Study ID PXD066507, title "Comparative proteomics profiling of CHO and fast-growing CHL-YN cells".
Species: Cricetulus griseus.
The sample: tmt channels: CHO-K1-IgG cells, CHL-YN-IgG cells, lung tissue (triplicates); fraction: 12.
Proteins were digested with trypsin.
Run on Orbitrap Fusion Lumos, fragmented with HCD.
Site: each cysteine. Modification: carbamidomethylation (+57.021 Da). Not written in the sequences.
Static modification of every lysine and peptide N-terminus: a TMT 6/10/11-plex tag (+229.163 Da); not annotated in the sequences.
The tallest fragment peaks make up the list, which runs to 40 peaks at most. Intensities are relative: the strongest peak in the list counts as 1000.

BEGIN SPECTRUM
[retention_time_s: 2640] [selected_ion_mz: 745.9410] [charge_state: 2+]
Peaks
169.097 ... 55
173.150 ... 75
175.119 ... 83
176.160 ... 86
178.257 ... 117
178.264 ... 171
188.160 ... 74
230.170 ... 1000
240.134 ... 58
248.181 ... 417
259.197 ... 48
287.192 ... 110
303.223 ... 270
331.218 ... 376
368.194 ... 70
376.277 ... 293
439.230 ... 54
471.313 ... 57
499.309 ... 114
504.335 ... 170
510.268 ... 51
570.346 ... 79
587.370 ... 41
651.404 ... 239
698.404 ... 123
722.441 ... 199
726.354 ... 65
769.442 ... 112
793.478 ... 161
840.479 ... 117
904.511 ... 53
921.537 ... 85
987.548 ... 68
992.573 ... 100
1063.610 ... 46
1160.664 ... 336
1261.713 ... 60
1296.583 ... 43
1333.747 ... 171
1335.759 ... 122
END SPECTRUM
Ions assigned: y1 +K at 376.277; y2 +Q at 504.335; y3 +F at 651.404; y4 +A at 722.441; y5 +A at 793.478; y6 +Q at 921.537; y7 +A at 992.573; y8 +A at 1063.610; y9 +P at 1160.664; b1 +T at 331.218; b3 +PA at 499.309; b4 +A at 570.346; b5 +Q at 698.404; b6 +A at 769.442; b7 +A at 840.479; b8 +F at 987.548; y6-NH3 at 904.511; a1 at 303.223; a3 at 471.313; int(PA) at 169.097; int(PAA) at 240.134; int(PAAQ) at 368.194; int(PAAQA) at 439.230; int(PAAQAA) at 510.268; intact tag at 230.170
Potential peptides:
- TPAAQAAFQK (confident)
Modifications: only the fixed ones; Precursor error: +1.1 ppm; Share of listed intensity explained: 72%; Bonds covered: 9 of 9; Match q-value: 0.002; Observed mass: 1489.867 Da; Specificity: one end was not made by the enzyme; Order not fixed by the main ion series: none